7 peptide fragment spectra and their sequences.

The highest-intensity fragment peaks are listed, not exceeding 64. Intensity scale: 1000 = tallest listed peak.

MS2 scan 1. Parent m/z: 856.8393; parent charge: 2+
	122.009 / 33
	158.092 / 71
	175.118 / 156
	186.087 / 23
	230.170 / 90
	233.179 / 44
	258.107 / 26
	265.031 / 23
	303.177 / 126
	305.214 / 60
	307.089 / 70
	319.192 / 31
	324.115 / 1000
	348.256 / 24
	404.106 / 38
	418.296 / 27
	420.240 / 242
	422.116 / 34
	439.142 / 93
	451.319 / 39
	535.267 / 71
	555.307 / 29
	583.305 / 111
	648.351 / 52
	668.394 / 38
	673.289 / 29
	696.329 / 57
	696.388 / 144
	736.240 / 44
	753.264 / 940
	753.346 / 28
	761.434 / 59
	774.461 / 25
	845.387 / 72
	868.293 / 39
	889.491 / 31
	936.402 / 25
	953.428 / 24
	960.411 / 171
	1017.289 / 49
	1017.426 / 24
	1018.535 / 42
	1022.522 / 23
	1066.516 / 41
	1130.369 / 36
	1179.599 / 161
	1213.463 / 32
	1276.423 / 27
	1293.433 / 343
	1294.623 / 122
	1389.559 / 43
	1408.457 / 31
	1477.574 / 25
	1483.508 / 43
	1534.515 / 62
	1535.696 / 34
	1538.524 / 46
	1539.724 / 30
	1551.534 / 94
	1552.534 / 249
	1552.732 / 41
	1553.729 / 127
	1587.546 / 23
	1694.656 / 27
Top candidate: [+304.2071]-DYLC[+45.9877]DGQEDC[+45.9877]R (90%)
Matched peaks:
	122.009 / 33 (unassigned)
	158.092 / 71 (y1-NH3)
	175.118 / 156 (y1)
	186.087 / 23 (int. GQ)
	230.170 / 90 (unassigned)
	233.179 / 44 (unassigned)
	258.107 / 26 (int. QE)
	265.031 / 23 (int. C[+45.9877]D)
	303.177 / 126 (unassigned)
	305.214 / 60 (tag ion)
	307.089 / 70 (y2-NH3)
	319.192 / 31 (unassigned)
	324.115 / 1000 (y2)
	348.256 / 24 (unassigned)
	404.106 / 38 (unassigned)
	418.296 / 27 (unassigned)
	420.240 / 242 (b1)
	422.116 / 34 (y3-NH3)
	439.142 / 93 (y3)
	451.319 / 39 (unassigned)
	535.267 / 71 (unassigned)
	555.307 / 29 (a2)
	583.305 / 111 (b2)
	648.351 / 52 (unassigned)
	668.394 / 38 (a3)
	673.289 / 29 (unassigned)
	696.329 / 57 (unassigned)
	696.388 / 144 (b3)
	736.240 / 44 (y6-NH3)
	753.264 / 940 (y6)
	753.346 / 28 (unassigned)
	761.434 / 59 (unassigned)
	774.461 / 25 (unassigned)
	845.387 / 72 (b4)
	868.293 / 39 (y7)
	889.491 / 31 (unassigned)
	936.402 / 25 (unassigned)
	953.428 / 24 (unassigned)
	960.411 / 171 (b5)
	1017.289 / 49 (y8)
	1017.426 / 24 (b6)
	1018.535 / 42 (unassigned)
	1022.522 / 23 (unassigned)
	1066.516 / 41 (unassigned)
	1130.369 / 36 (y9)
	1179.599 / 161 (unassigned)
	1213.463 / 32 (unassigned)
	1276.423 / 27 (unassigned)
	1293.433 / 343 (y10)
	1294.623 / 122 (unassigned)
	1389.559 / 43 (b9)
	1408.457 / 31 (unassigned)
	1477.574 / 25 (unassigned)
	1483.508 / 43 (unassigned)
	1534.515 / 62 (unassigned)
	1535.696 / 34 (unassigned)
	1538.524 / 46 (unassigned)
	1539.724 / 30 (unassigned)
	1551.534 / 94 (unassigned)
	1552.534 / 249 (unassigned)
	1552.732 / 41 (unassigned)
	1553.729 / 127 (unassigned)
	1587.546 / 23 (unassigned)
	1694.656 / 27 (unassigned)

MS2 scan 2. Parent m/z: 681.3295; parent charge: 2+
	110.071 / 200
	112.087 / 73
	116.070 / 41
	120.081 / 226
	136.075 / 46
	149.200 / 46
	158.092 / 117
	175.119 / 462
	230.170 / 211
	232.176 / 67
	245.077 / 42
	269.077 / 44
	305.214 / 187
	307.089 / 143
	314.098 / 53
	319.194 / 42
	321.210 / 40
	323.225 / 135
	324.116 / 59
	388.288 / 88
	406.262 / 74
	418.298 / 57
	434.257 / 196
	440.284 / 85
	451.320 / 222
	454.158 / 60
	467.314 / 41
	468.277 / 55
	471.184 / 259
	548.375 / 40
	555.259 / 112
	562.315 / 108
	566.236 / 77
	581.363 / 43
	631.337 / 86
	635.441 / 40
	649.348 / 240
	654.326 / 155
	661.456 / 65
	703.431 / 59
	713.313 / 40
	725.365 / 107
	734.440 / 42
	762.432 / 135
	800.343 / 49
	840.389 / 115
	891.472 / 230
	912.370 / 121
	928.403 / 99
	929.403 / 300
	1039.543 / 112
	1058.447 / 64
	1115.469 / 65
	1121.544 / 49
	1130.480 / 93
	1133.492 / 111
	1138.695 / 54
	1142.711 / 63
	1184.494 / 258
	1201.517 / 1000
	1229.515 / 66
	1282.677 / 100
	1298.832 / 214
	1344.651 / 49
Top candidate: [+304.2071]-EQSLEFC[+45.9877]R (90%)
Matched peaks:
	110.071 / 200 (unassigned)
	112.087 / 73 (immonium R-NH3)
	116.070 / 41 (unassigned)
	120.081 / 226 (immonium F)
	136.075 / 46 (unassigned)
	149.200 / 46 (unassigned)
	158.092 / 117 (y1-NH3)
	175.119 / 462 (y1)
	230.170 / 211 (unassigned)
	232.176 / 67 (unassigned)
	245.077 / 42 (unassigned)
	269.077 / 44 (unassigned)
	305.214 / 187 (tag ion)
	307.089 / 143 (y2-NH3)
	314.098 / 53 (unassigned)
	319.194 / 42 (unassigned)
	321.210 / 40 (unassigned)
	323.225 / 135 (unassigned)
	324.116 / 59 (y2)
	388.288 / 88 (unassigned)
	406.262 / 74 (a1)
	418.298 / 57 (unassigned)
	434.257 / 196 (b1)
	440.284 / 85 (unassigned)
	451.320 / 222 (unassigned)
	454.158 / 60 (y3-NH3)
	467.314 / 41 (unassigned)
	468.277 / 55 (unassigned)
	471.184 / 259 (y3)
	548.375 / 40 (unassigned)
	555.259 / 112 (unassigned)
	562.315 / 108 (b2)
	566.236 / 77 (unassigned)
	581.363 / 43 (unassigned)
	631.337 / 86 (b3-H2O)
	635.441 / 40 (unassigned)
	649.348 / 240 (b3)
	654.326 / 155 (unassigned)
	661.456 / 65 (unassigned)
	703.431 / 59 (unassigned)
	713.313 / 40 (y5)
	725.365 / 107 (unassigned)
	734.440 / 42 (a4)
	762.432 / 135 (b4)
	800.343 / 49 (y6)
	840.389 / 115 (unassigned)
	891.472 / 230 (b5)
	912.370 / 121 (unassigned)
	928.403 / 99 (y7)
	929.403 / 300 (unassigned)
	1039.543 / 112 (unassigned)
	1058.447 / 64 (unassigned)
	1115.469 / 65 (unassigned)
	1121.544 / 49 (unassigned)
	1130.480 / 93 (unassigned)
	1133.492 / 111 (unassigned)
	1138.695 / 54 (unassigned)
	1142.711 / 63 (unassigned)
	1184.494 / 258 (unassigned)
	1201.517 / 1000 (unassigned)
	1229.515 / 66 (unassigned)
	1282.677 / 100 (unassigned)
	1298.832 / 214 (unassigned)
	1344.651 / 49 (unassigned)

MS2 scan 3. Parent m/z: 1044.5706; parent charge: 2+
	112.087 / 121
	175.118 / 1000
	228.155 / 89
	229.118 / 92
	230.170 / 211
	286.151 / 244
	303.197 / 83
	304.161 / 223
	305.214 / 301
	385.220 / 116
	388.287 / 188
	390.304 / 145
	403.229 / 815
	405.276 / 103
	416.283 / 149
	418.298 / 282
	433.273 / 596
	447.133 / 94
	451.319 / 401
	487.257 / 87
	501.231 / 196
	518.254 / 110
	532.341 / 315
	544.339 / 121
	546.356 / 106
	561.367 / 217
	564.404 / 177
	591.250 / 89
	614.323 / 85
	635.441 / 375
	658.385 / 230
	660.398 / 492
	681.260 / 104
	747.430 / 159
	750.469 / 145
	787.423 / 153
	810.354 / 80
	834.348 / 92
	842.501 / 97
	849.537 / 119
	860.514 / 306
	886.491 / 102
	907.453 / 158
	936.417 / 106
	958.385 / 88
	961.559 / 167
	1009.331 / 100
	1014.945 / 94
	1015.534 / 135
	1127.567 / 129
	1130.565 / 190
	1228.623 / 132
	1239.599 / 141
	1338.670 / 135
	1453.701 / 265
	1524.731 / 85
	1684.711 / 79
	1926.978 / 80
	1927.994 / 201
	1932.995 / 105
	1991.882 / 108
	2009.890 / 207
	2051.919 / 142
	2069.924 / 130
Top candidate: [+304.2071]-QVQSLTC[+45.9877]EVDALK[+304.2071] (90%)
Matched peaks:
	112.087 / 121 (unassigned)
	175.118 / 1000 (unassigned)
	228.155 / 89 (unassigned)
	229.118 / 92 (unassigned)
	230.170 / 211 (unassigned)
	286.151 / 244 (unassigned)
	303.197 / 83 (unassigned)
	304.161 / 223 (unassigned)
	305.214 / 301 (tag ion)
	385.220 / 116 (unassigned)
	388.287 / 188 (unassigned)
	390.304 / 145 (unassigned)
	403.229 / 815 (unassigned)
	405.276 / 103 (a1)
	416.283 / 149 (unassigned)
	418.298 / 282 (unassigned)
	433.273 / 596 (b1)
	447.133 / 94 (unassigned)
	451.319 / 401 (y1)
	487.257 / 87 (unassigned)
	501.231 / 196 (unassigned)
	518.254 / 110 (unassigned)
	532.341 / 315 (b2)
	544.339 / 121 (unassigned)
	546.356 / 106 (unassigned)
	561.367 / 217 (unassigned)
	564.404 / 177 (y2)
	591.250 / 89 (unassigned)
	614.323 / 85 (unassigned)
	635.441 / 375 (y3)
	658.385 / 230 (unassigned)
	660.398 / 492 (b3)
	681.260 / 104 (unassigned)
	747.430 / 159 (b4)
	750.469 / 145 (y4)
	787.423 / 153 (unassigned)
	810.354 / 80 (unassigned)
	834.348 / 92 (unassigned)
	842.501 / 97 (b5-H2O)
	849.537 / 119 (y5)
	860.514 / 306 (b5)
	886.491 / 102 (unassigned)
	907.453 / 158 (unassigned)
	936.417 / 106 (unassigned)
	958.385 / 88 (unassigned)
	961.559 / 167 (b6)
	1009.331 / 100 (unassigned)
	1014.945 / 94 (unassigned)
	1015.534 / 135 (unassigned)
	1127.567 / 129 (y7)
	1130.565 / 190 (unassigned)
	1228.623 / 132 (y8)
	1239.599 / 141 (b8)
	1338.670 / 135 (b9)
	1453.701 / 265 (b10)
	1524.731 / 85 (b11)
	1684.711 / 79 (unassigned)
	1926.978 / 80 (unassigned)
	1927.994 / 201 (unassigned)
	1932.995 / 105 (unassigned)
	1991.882 / 108 (unassigned)
	2009.890 / 207 (unassigned)
	2051.919 / 142 (unassigned)
	2069.924 / 130 (unassigned)

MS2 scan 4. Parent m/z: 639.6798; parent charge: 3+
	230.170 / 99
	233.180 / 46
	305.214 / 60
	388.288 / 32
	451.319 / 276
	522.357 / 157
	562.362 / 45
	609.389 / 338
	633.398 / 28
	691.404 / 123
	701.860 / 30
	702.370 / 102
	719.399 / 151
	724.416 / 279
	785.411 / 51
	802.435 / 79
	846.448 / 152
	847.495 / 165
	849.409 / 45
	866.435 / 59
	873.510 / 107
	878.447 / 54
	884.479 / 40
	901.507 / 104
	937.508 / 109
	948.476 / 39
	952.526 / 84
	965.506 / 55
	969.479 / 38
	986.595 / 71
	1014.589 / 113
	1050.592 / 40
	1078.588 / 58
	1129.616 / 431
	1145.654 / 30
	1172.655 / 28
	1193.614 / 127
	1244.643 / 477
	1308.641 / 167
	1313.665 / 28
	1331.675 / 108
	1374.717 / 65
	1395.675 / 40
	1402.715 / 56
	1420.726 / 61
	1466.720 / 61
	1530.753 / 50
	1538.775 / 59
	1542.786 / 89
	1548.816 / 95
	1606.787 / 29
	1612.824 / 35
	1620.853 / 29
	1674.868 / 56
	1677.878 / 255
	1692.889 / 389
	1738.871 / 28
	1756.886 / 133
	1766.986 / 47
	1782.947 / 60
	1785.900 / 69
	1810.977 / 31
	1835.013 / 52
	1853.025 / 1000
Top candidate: (tmtpro)-REEM(ox)VLDDSAK(tmtpro) (99%)
PTMs: a TMTpro tag on the N-terminus, oxidation on M4 and a TMTpro tag on K11
Share of listed intensity explained: 51%
Matched peaks:
	230.170 / 99 (unassigned)
	233.180 / 46 (unassigned)
	305.214 / 60 (tag ion)
	388.288 / 32 (unassigned)
	451.319 / 276 (y1)
	522.357 / 157 (y2)
	562.362 / 45 (a2)
	609.389 / 338 (y3)
	633.398 / 28 (unassigned)
	691.404 / 123 (a3)
	701.860 / 30 (unassigned)
	702.370 / 102 (b3-NH3)
	719.399 / 151 (b3)
	724.416 / 279 (y4)
	785.411 / 51 (unassigned)
	802.435 / 79 (b4-CH4SO)
	846.448 / 152 (unassigned)
	847.495 / 165 (unassigned)
	849.409 / 45 (b4-NH3)
	866.435 / 59 (b4)
	873.510 / 107 (unassigned)
	878.447 / 54 (unassigned)
	884.479 / 40 (unassigned)
	901.507 / 104 (b5-CH4SO)
	937.508 / 109 (a5)
	948.476 / 39 (b5-NH3)
	952.526 / 84 (y6)
	965.506 / 55 (b5)
	969.479 / 38 (unassigned)
	986.595 / 71 (unassigned)
	1014.589 / 113 (b6-CH4SO)
	1050.592 / 40 (a6)
	1078.588 / 58 (b6)
	1129.616 / 431 (b7-CH4SO)
	1145.654 / 30 (unassigned)
	1172.655 / 28 (unassigned)
	1193.614 / 127 (b7)
	1244.643 / 477 (b8-CH4SO)
	1308.641 / 167 (b8)
	1313.665 / 28 (unassigned)
	1331.675 / 108 (b9-CH4SO)
	1374.717 / 65 (unassigned)
	1395.675 / 40 (b9)
	1402.715 / 56 (b10-CH4SO)
	1420.726 / 61 (unassigned)
	1466.720 / 61 (b10)
	1530.753 / 50 (unassigned)
	1538.775 / 59 (unassigned)
	1542.786 / 89 (unassigned)
	1548.816 / 95 (unassigned)
	1606.787 / 29 (unassigned)
	1612.824 / 35 (unassigned)
	1620.853 / 29 (unassigned)
	1674.868 / 56 (unassigned)
	1677.878 / 255 (unassigned)
	1692.889 / 389 (unassigned)
	1738.871 / 28 (unassigned)
	1756.886 / 133 (unassigned)
	1766.986 / 47 (unassigned)
	1782.947 / 60 (unassigned)
	1785.900 / 69 (unassigned)
	1810.977 / 31 (unassigned)
	1835.013 / 52 (unassigned)
	1853.025 / 1000 (unassigned)

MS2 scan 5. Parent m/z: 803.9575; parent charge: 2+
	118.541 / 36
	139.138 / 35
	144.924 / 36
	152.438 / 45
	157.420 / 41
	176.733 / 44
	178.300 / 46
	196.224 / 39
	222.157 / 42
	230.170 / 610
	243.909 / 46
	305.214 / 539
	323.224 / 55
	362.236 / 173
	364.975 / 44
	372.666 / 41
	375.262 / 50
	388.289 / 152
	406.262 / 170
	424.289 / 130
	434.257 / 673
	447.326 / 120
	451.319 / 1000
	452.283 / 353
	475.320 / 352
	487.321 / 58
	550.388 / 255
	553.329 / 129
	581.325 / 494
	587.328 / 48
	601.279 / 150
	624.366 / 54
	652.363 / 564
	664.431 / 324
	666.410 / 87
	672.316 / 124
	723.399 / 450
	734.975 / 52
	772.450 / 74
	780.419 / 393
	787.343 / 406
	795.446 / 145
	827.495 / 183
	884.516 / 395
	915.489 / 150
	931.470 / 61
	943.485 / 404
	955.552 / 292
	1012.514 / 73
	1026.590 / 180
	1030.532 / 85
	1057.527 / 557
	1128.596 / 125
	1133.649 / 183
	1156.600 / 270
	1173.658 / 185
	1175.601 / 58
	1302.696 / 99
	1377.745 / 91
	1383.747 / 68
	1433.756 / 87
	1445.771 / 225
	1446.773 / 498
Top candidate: (tmtpro)-EFAAGYNVK(tmtpro) (99%)
PTMs: a TMTpro tag on the N-terminus and a TMTpro tag on K9
Share of listed intensity explained: 62%
Matched peaks:
	118.541 / 36 (unassigned)
	139.138 / 35 (unassigned)
	144.924 / 36 (unassigned)
	152.438 / 45 (unassigned)
	157.420 / 41 (unassigned)
	176.733 / 44 (unassigned)
	178.300 / 46 (unassigned)
	196.224 / 39 (unassigned)
	222.157 / 42 (unassigned)
	230.170 / 610 (unassigned)
	243.909 / 46 (unassigned)
	305.214 / 539 (tag ion)
	323.224 / 55 (unassigned)
	362.236 / 173 (unassigned)
	364.975 / 44 (unassigned)
	372.666 / 41 (unassigned)
	375.262 / 50 (unassigned)
	388.289 / 152 (unassigned)
	406.262 / 170 (a1)
	424.289 / 130 (unassigned)
	434.257 / 673 (b1)
	447.326 / 120 (unassigned)
	451.319 / 1000 (y1)
	452.283 / 353 (unassigned)
	475.320 / 352 (unassigned)
	487.321 / 58 (unassigned)
	550.388 / 255 (y2)
	553.329 / 129 (a2)
	581.325 / 494 (b2)
	587.328 / 48 (y8++)
	601.279 / 150 (unassigned)
	624.366 / 54 (a3)
	652.363 / 564 (b3)
	664.431 / 324 (y3)
	666.410 / 87 (unassigned)
	672.316 / 124 (unassigned)
	723.399 / 450 (b4)
	734.975 / 52 (unassigned)
	772.450 / 74 (unassigned)
	780.419 / 393 (b5)
	787.343 / 406 (unassigned)
	795.446 / 145 (prec-NH3++)
	827.495 / 183 (y4)
	884.516 / 395 (y5)
	915.489 / 150 (a6)
	931.470 / 61 (unassigned)
	943.485 / 404 (b6)
	955.552 / 292 (y6)
	1012.514 / 73 (unassigned)
	1026.590 / 180 (y7)
	1030.532 / 85 (unassigned)
	1057.527 / 557 (b7)
	1128.596 / 125 (a8)
	1133.649 / 183 (unassigned)
	1156.600 / 270 (b8)
	1173.658 / 185 (y8)
	1175.601 / 58 (unassigned)
	1302.696 / 99 (unassigned)
	1377.745 / 91 (unassigned)
	1383.747 / 68 (unassigned)
	1433.756 / 87 (unassigned)
	1445.771 / 225 (unassigned)
	1446.773 / 498 (unassigned)

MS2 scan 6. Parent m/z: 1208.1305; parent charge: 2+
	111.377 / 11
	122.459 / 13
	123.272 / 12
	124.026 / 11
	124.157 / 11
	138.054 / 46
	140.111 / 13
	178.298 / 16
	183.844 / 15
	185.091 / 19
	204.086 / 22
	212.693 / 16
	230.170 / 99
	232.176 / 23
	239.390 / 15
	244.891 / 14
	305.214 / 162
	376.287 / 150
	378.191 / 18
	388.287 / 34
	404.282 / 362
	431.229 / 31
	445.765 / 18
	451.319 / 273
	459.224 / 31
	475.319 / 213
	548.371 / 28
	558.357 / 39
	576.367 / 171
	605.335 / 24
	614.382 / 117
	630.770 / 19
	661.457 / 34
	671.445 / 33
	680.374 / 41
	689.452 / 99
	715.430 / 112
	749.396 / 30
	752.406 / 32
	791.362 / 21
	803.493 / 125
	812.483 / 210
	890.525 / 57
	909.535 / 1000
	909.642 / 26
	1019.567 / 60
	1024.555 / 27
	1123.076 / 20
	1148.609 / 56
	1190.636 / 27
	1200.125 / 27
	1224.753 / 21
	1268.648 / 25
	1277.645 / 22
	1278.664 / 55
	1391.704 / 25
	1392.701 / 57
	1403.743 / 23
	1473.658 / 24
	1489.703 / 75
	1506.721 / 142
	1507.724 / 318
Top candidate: (tmtpro)-VATLNSEEENDPPTYK(tmtpro) (99%)
PTMs: a TMTpro tag on the N-terminus and a TMTpro tag on K16
Share of listed intensity explained: 81%
Matched peaks:
	111.377 / 11 (unassigned)
	122.459 / 13 (unassigned)
	123.272 / 12 (unassigned)
	124.026 / 11 (unassigned)
	124.157 / 11 (unassigned)
	138.054 / 46 (unassigned)
	140.111 / 13 (unassigned)
	178.298 / 16 (unassigned)
	183.844 / 15 (unassigned)
	185.091 / 19 (unassigned)
	204.086 / 22 (unassigned)
	212.693 / 16 (unassigned)
	230.170 / 99 (unassigned)
	232.176 / 23 (unassigned)
	239.390 / 15 (unassigned)
	244.891 / 14 (unassigned)
	305.214 / 162 (tag ion)
	376.287 / 150 (a1)
	378.191 / 18 (unassigned)
	388.287 / 34 (unassigned)
	404.282 / 362 (b1)
	431.229 / 31 (unassigned)
	445.765 / 18 (unassigned)
	451.319 / 273 (y1)
	459.224 / 31 (int. PPTY)
	475.319 / 213 (b2)
	548.371 / 28 (a3)
	558.357 / 39 (b3-H2O)
	576.367 / 171 (b3)
	605.335 / 24 (unassigned)
	614.382 / 117 (y2)
	630.770 / 19 (unassigned)
	661.457 / 34 (a4)
	671.445 / 33 (b4-H2O)
	680.374 / 41 (unassigned)
	689.452 / 99 (b4)
	715.430 / 112 (y3)
	749.396 / 30 (unassigned)
	752.406 / 32 (unassigned)
	791.362 / 21 (unassigned)
	803.493 / 125 (b5)
	812.483 / 210 (y4)
	890.525 / 57 (b6)
	909.535 / 1000 (y5)
	909.642 / 26 (unassigned)
	1019.567 / 60 (b7)
	1024.555 / 27 (y6)
	1123.076 / 20 (unassigned)
	1148.609 / 56 (b8)
	1190.636 / 27 (unassigned)
	1200.125 / 27 (unassigned)
	1224.753 / 21 (unassigned)
	1268.648 / 25 (unassigned)
	1277.645 / 22 (b9)
	1278.664 / 55 (unassigned)
	1391.704 / 25 (b10)
	1392.701 / 57 (unassigned)
	1403.743 / 23 (unassigned)
	1473.658 / 24 (unassigned)
	1489.703 / 75 (b11-NH3)
	1506.721 / 142 (b11)
	1507.724 / 318 (y10-H2O)

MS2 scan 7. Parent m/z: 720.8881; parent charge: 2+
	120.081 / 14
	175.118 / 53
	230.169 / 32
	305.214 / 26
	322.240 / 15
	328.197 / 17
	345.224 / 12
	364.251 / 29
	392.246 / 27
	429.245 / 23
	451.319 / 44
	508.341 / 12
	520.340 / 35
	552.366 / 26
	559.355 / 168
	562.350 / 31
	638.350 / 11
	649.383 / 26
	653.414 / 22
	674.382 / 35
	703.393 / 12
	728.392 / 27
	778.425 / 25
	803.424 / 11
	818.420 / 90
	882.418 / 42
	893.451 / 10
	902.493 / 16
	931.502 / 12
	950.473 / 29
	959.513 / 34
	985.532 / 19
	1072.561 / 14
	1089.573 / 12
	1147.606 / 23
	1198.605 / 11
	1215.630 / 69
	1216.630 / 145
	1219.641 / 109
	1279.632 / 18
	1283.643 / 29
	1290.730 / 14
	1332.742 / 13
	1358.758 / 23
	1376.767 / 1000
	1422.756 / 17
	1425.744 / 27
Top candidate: (tmtpro)-SM(ox)VEDITGLR (99%)
PTMs: a TMTpro tag on the N-terminus and oxidation on M2
Share of listed intensity explained: 24%
Matched peaks:
	120.081 / 14 (unassigned)
	175.118 / 53 (y1)
	230.169 / 32 (unassigned)
	305.214 / 26 (tag ion)
	322.240 / 15 (unassigned)
	328.197 / 17 (y3-NH3)
	345.224 / 12 (y3)
	364.251 / 29 (a1)
	392.246 / 27 (b1)
	429.245 / 23 (y4-NH3)
	451.319 / 44 (unassigned)
	508.341 / 12 (unassigned)
	520.340 / 35 (unassigned)
	552.366 / 26 (unassigned)
	559.355 / 168 (y5)
	562.350 / 31 (unassigned)
	638.350 / 11 (b3)
	649.383 / 26 (unassigned)
	653.414 / 22 (unassigned)
	674.382 / 35 (y6)
	703.393 / 12 (b4-CH4SO)
	728.392 / 27 (unassigned)
	778.425 / 25 (unassigned)
	803.424 / 11 (y7)
	818.420 / 90 (b5-CH4SO)
	882.418 / 42 (b5)
	893.451 / 10 (unassigned)
	902.493 / 16 (y8)
	931.502 / 12 (b6-CH4SO)
	950.473 / 29 (unassigned)
	959.513 / 34 (unassigned)
	985.532 / 19 (y9-CH4SO)
	1072.561 / 14 (unassigned)
	1089.573 / 12 (b8-CH4SO)
	1147.606 / 23 (unassigned)
	1198.605 / 11 (unassigned)
	1215.630 / 69 (unassigned)
	1216.630 / 145 (unassigned)
	1219.641 / 109 (unassigned)
	1279.632 / 18 (unassigned)
	1283.643 / 29 (unassigned)
	1290.730 / 14 (unassigned)
	1332.742 / 13 (unassigned)
	1358.758 / 23 (unassigned)
	1376.767 / 1000 (unassigned)
	1422.756 / 17 (unassigned)
	1425.744 / 27 (unassigned)

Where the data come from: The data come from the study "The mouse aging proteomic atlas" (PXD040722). Species of origin: Mus musculus. The proteins had been digested by trypsin. The instrument used was Orbitrap Fusion Lumos.